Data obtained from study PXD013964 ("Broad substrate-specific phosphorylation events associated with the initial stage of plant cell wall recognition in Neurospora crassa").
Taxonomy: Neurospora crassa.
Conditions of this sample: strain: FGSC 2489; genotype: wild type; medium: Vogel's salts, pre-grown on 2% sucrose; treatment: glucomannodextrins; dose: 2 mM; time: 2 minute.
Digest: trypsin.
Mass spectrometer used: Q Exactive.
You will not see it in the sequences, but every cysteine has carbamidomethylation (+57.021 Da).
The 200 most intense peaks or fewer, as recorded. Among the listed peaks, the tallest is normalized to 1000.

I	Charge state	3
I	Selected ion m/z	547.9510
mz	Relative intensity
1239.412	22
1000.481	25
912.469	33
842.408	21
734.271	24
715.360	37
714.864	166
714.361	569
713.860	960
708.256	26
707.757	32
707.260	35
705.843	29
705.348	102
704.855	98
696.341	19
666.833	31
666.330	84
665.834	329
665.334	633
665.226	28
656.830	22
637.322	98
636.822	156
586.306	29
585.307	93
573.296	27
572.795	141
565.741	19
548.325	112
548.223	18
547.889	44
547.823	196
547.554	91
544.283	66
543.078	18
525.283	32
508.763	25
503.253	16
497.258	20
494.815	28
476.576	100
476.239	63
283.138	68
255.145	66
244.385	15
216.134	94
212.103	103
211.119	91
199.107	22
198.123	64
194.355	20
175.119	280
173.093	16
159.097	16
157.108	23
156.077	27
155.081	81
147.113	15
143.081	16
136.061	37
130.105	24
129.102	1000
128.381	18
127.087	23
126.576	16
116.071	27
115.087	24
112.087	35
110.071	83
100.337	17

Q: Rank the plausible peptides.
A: SKPGGAGASSTRPNAQR - firm

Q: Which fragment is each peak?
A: 112.09 [R-NH3 immonium], 127.09 [internal PG-CO], 155.08 [internal PG], 157.11 [y1-H2O], 175.12 [y1], 198.12 [b2-H2O], 199.11 [b2-NH3], 212.10 [internal PN], 216.13 [b2], 283.14 [internal PNA], 476.24 [y15^3+], 476.58 [y15^3+ isotope], 508.76 [y9^2+], 544.28 [y10^2+], 572.80 [y11^2+], 573.30 [y11^2+ isotope], 585.31 [y5], 586.31 [y5 isotope], 636.82 [y13^2+], 637.32 [y13^2+ isotope], 665.33 [y14^2+], 665.83 [y14^2+ isotope], 666.33 [y14^2+ 2nd isotope], 666.83 [y14^2+ 3rd isotope], 704.86 [y15-H2O^2+], 705.35 [y15-NH3^2+], 713.86 [y15^2+], 714.36 [y15^2+ isotope], 714.86 [y15^2+ 2nd isotope], 715.36 [y15^2+ 3rd isotope], 912.47 [y8-NH3]